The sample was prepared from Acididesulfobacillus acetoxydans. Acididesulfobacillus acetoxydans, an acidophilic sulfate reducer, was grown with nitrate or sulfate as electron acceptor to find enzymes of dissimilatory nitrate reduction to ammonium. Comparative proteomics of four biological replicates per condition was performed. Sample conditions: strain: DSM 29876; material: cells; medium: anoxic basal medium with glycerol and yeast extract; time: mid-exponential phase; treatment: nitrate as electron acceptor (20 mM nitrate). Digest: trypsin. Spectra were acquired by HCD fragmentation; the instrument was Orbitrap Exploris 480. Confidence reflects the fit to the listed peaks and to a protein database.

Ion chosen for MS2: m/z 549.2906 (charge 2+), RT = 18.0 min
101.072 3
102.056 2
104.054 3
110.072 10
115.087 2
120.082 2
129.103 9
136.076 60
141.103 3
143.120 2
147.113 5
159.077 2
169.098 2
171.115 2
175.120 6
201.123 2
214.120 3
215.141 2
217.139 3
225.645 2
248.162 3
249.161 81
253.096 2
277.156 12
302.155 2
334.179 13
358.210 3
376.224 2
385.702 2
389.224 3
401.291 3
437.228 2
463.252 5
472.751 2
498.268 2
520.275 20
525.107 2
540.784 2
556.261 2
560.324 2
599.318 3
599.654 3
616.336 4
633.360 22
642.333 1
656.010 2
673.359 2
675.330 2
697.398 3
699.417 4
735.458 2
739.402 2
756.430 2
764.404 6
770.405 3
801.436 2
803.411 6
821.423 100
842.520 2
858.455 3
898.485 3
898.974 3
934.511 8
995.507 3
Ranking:
#1 YIGMLGSQTK 0.99
Modifications: none
Precursor mass error: +7.3 ppm
Bonds covered: 9 of 9
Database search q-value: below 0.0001
Protein match: Xanthine and CO dehydrogenases maturation factor, XdhC/CoxF (DEACI_2474, A0A8S0Y391)
Residues: 280-289
Measured neutral mass: 1096.567 Da
Order not shown by the fragments: none
Annotated peaks:
y1 +K: 147.113
y2 +T: 248.162
y3 +Q: 376.224
y4 +S: 463.252
y5 +G: 520.275
y6 +L: 633.360
y7 +M: 764.404
y8 +G: 821.423
y9 +I: 934.511
b2 +YI: 277.156
b3 +G: 334.179
y1-H2O: 129.103
y3-H2O: 358.210
y6-NH3: 616.336
y8-H2O: 803.411
a2: 249.161
precursor-NH3++: 540.784
internal IG-CO: 143.120
internal IG: 171.115
internal IGM: 302.155
immonium Q: 101.072
immonium M: 104.054
immonium Y: 136.076